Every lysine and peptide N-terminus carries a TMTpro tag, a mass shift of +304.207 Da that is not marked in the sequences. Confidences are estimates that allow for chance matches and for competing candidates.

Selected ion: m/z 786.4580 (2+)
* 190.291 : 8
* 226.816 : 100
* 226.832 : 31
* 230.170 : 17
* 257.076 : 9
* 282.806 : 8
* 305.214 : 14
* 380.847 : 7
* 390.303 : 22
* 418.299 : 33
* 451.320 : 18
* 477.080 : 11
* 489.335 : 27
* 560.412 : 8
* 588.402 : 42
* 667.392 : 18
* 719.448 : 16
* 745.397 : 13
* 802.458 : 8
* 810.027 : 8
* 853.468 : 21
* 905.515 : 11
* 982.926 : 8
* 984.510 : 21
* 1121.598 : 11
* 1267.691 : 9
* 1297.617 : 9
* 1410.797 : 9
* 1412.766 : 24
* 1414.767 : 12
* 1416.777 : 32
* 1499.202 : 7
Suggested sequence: IAVMWSEK
Assignment confidence: 99%
Mass error: -1.5 ppm | Share of listed intensity explained: 44% | Backbone bonds with an ion: 6 of 7 | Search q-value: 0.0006 | Measured neutral mass: 1570.901 Da | Residues the ladder does not order: S6-E7
Fragment ions: tag ion = 305.214 | a1 = 390.303 | b1 = 418.299 | y1 = 451.320 | b2 = 489.335 | a3 = 560.412 | b3 = 588.402 | y3 = 667.392 | b4 = 719.448 | y4 = 853.468 | b5 = 905.515 | y5 = 984.510 | b7 = 1121.598

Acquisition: Proteins were digested with trypsin. Source instrument: Orbitrap Fusion Lumos.